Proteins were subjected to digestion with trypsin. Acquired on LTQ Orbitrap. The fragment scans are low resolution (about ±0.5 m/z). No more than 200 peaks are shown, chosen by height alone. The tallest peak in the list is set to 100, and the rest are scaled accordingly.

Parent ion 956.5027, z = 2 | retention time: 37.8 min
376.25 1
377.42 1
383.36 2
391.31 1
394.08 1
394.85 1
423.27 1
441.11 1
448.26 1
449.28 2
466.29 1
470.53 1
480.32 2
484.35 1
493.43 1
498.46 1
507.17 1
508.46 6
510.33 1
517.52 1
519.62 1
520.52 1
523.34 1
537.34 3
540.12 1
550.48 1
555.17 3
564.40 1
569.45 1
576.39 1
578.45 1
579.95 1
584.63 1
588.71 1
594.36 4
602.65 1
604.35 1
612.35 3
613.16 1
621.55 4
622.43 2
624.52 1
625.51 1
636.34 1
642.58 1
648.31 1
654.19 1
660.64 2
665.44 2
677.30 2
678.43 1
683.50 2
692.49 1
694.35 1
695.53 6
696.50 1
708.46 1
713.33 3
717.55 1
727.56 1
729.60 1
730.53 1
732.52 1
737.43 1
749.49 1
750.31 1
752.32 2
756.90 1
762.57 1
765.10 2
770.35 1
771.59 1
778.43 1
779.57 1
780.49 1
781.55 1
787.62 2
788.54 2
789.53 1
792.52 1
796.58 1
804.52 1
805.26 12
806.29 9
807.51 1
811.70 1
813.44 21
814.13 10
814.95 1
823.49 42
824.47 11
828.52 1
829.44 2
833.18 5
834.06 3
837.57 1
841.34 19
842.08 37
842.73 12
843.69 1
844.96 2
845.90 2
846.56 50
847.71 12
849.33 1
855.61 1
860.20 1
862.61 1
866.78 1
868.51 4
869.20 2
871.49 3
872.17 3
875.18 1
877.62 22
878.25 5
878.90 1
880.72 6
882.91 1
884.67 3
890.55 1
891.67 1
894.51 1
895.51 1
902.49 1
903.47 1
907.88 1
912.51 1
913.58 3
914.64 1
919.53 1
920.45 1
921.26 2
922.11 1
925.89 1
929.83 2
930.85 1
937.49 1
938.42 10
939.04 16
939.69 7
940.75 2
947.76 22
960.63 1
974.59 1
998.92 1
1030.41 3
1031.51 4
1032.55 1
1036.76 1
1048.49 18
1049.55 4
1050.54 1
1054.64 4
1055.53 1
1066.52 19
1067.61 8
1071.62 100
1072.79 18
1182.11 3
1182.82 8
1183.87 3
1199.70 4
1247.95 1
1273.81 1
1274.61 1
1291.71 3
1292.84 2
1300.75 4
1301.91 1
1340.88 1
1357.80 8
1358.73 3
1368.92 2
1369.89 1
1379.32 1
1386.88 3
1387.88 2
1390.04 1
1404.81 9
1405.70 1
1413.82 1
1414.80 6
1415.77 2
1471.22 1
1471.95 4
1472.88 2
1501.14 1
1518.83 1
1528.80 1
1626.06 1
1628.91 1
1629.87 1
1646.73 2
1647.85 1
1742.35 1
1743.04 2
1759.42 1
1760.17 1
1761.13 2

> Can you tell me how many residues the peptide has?
The peptide is 20 residues long.

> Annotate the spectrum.
ion	m/z
y4	508.46
y5 +L	621.55
y7 +PQ	846.56
y9 +PQ	1071.62
y10 +Q	1199.70
y11 +T	1300.75
y12 +G	1357.80
y13 +G	1414.80
y14 +G	1471.95
y17++ +GPG	842.08
y18++ +A	877.62
b8	555.17
b9 +G	612.35
b10 +T	713.33
b11 +Q	841.34
b12 +P	938.42
b13 +Q	1066.52
b15 +PQ	1291.71
b16 +L	1404.81
y9-NH3	1054.64
y18-H2O++	868.51
b8-H2O	537.34
b9-H2O	594.36
b11-H2O	823.49
b13-H2O	1048.49
y16++ or a11	813.44
precursor-H2O++	947.76
b9 isotope	613.16
y5 isotope	622.43
b11-H2O isotope	824.47
y7 isotope	847.71
y9-NH3 isotope	1055.53
b13 isotope	1067.61
y9 isotope	1072.79
b15 isotope	1292.84
y11 isotope	1301.91
y12 isotope	1358.73
b16 isotope	1405.70
y13 isotope	1415.77
y14 isotope	1472.88

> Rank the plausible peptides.
#1 ASAGPGGGGTQPQPQLNQLK(+6) [0.99]

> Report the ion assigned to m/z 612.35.
At m/z 612.35: b9, corresponding to the first 9 residues (ASAGPGGGG), charge 1+.

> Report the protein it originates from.
Probable ATP-dependent RNA helicase DDX6 (Ddx6, P54823), residues 27 to 46.

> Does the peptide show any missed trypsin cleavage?
No.

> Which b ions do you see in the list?
b8, b9, b10, b11, b12, b13, b15 and b16.